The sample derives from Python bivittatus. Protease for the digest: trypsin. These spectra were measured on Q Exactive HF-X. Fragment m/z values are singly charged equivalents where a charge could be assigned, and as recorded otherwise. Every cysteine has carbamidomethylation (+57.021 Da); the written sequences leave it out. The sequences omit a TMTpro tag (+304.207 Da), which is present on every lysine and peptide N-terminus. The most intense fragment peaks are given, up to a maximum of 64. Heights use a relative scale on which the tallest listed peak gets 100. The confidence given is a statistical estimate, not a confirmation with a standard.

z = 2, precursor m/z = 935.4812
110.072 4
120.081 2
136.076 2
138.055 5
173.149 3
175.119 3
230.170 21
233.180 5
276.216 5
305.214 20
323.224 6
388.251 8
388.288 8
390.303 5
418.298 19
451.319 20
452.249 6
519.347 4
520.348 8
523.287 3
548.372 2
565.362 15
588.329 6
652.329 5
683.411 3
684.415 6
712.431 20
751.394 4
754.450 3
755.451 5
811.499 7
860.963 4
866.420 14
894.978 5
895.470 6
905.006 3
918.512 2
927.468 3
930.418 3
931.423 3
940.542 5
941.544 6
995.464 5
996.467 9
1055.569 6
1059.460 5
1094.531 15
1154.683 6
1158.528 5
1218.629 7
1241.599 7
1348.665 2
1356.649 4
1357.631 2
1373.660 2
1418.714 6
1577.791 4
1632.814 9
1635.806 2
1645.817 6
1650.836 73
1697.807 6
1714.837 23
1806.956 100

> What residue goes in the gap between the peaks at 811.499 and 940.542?
The peaks are 129.043 apart, matching glutamate (E) with residue mass 129.043.

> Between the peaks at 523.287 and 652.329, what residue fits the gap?
Between the peaks lies a gap of 129.042, matching glutamate (E), for which the residue mass is 129.043.

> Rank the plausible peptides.
M[Oxidation]AEYDEVFNK
Probability correct: 99%
Other candidates: none

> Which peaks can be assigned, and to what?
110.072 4 unknown
120.081 2 immonium F
136.076 2 immonium Y
138.055 5 unknown
173.149 3 unknown
175.119 3 unknown
230.170 21 unknown
233.180 5 unknown
276.216 5 unknown
305.214 20 intact tag
323.224 6 unknown
388.251 8 unknown
388.288 8 unknown
390.303 5 unknown
418.298 19 unknown
451.319 20 y1+
452.249 6 b1+
519.347 4 unknown
520.348 8 unknown
523.287 3 b2+
548.372 2 unknown
565.362 15 y2+
588.329 6 b3-CH4SO+
652.329 5 b3+
683.411 3 unknown
684.415 6 unknown
712.431 20 y3+
751.394 4 b4-CH4SO+
754.450 3 unknown
755.451 5 unknown
811.499 7 y4+
860.963 4 unknown
866.420 14 b5-CH4SO+
894.978 5 unknown
895.470 6 unknown
905.006 3 unknown
918.512 2 unknown
927.468 3 unknown
930.418 3 b5+
931.423 3 b5+ isotope
940.542 5 y5+
941.544 6 y5+ isotope
995.464 5 b6-CH4SO+
996.467 9 unknown
1055.569 6 y6+
1059.460 5 b6+
1094.531 15 b7-CH4SO+
1154.683 6 unknown
1158.528 5 b7+
1218.629 7 y7+
1241.599 7 b8-CH4SO+
1348.665 2 unknown
1356.649 4 unknown
1357.631 2 unknown
1373.660 2 unknown
1418.714 6 y9+
1577.791 4 unknown
1632.814 9 unknown
1635.806 2 unknown
1645.817 6 unknown
1650.836 73 unknown
1697.807 6 unknown
1714.837 23 unknown
1806.956 100 unknown

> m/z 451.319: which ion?
m/z 451.319 is identified as y1+, representing the last residue (K), charge 1+.